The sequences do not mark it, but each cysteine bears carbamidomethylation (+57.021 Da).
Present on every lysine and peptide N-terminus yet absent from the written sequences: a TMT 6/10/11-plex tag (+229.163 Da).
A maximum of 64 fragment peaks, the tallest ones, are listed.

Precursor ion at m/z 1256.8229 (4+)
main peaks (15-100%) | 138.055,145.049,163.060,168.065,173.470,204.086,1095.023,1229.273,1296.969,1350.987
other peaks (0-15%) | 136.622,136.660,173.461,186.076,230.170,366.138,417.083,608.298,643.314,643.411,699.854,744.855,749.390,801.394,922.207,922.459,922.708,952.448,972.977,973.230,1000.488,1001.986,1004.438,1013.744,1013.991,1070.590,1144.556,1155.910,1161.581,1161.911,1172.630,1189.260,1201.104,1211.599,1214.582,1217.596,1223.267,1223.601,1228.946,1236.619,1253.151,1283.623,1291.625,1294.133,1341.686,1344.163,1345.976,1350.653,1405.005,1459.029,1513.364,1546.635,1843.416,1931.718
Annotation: y10 at 1004.44, y16 at 1546.64, y17(2+) at 952.45, y18(2+) at 1001.99, y19(2+) at 1095.02, y20(2+) at 1144.56, y21(2+) at 1201.10, y22(2+) at 1236.62, y23(2+) at 1294.13, oxonium HexNAc fragment at 138.06, oxonium HexNAc-2H2O at 168.07, oxonium HexNAc-H2O at 186.08, oxonium HexNAc at 204.09, oxonium HexHexNAc at 366.14, Y1(4+) at 922.21, Y2(4+) at 972.98, Y0(3+) at 1161.58, Y1(3+) at 1229.27, Y2(3+) at 1296.97, Y3(3+) at 1350.99, Y4(3+) at 1405.01, Y5(3+) at 1459.03, Y1(2+) at 1843.42, int. WVK at 643.41, whole tag at 230.17, Y1(4+)+i at 922.46, Y1(4+)+2i at 922.71, Y2(4+)+i at 973.23, Y0(3+)+i at 1161.91
Sequence: TN(HexNAc2Hex7)NTHVDAIVWVKPGGESDGQCGMAGAPR with an M+1 precursor [0.90]
Protein match: Glucanase (CTHT_0042000, G0SAE6); Protein positions: 332-360; Species: Chaetomium thermophilum; Neutral mass: 5023.262 Da (M+1 peak)

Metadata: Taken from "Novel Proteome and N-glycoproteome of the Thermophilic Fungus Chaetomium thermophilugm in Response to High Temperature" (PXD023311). Sample origin: Thermochaetoides thermophila. Sample conditions: strain: CGMCC 3.17990; material: mycelium; medium: CCM medium; time: 3 days growth; temperature: 30, 50 and 55 °C mixed in one TMT set; fraction: 3. The peptides result from digestion with trypsin. MS/MS on Q Exactive Plus, fragmentation by HCD.